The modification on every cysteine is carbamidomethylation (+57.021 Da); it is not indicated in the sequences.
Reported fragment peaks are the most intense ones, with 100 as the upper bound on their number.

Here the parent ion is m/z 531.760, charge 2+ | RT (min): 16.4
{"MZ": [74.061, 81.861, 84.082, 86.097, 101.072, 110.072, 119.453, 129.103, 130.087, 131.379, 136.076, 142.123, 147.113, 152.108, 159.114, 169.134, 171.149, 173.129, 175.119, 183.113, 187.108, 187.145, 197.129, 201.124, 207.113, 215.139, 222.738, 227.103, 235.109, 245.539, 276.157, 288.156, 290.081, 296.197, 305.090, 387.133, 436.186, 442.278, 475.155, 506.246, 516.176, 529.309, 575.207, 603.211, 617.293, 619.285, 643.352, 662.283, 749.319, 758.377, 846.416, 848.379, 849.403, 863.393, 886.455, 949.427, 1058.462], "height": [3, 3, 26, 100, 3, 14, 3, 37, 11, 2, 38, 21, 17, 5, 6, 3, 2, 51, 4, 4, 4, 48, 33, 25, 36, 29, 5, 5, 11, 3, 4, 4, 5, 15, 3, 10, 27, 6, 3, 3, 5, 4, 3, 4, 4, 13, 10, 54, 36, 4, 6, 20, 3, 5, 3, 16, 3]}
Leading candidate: ITVSPECEK [secure, 99%]
Elemental formula: C44H75N11O17S
Intensity explained: 72%
Bonds covered: 7 of 8
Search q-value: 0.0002
Source protein: phenylalanine--tRNA ligase (SMACR_05125, A0A8S8ZUV8)
Residues: 99-107
Measured neutral mass: 1061.505 Da
Ions assigned:
mz,ion
74.061,immonium T
84.082,immonium K-NH3
86.097,immonium L/I
129.103,y1-H2O
130.087,y1-NH3
147.113,y1
159.114,int. VS-CO
173.129,int. TV-CO
183.113,int. TV-H2O
187.108,int. VS
187.145,a2
197.129,b2-H2O
201.124,int. TV
215.139,b2
227.103,int. PE
276.157,y2
288.156,int. TVS
290.081,int. EC
296.197,b3-H2O
387.133,int. PEC
436.186,y3
516.176,int. PECE
662.283,y5
749.319,y6
848.379,y7
949.427,y8

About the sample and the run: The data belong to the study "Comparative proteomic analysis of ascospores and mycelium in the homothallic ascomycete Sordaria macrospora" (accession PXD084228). Sample from Sordaria macrospora. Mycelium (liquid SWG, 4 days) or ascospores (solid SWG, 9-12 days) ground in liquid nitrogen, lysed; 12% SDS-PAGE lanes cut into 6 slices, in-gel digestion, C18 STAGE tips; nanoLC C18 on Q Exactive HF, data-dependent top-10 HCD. The sample was digested using trypsin. Acquisition details: instrument Q Exactive HF, fragmentation HCD.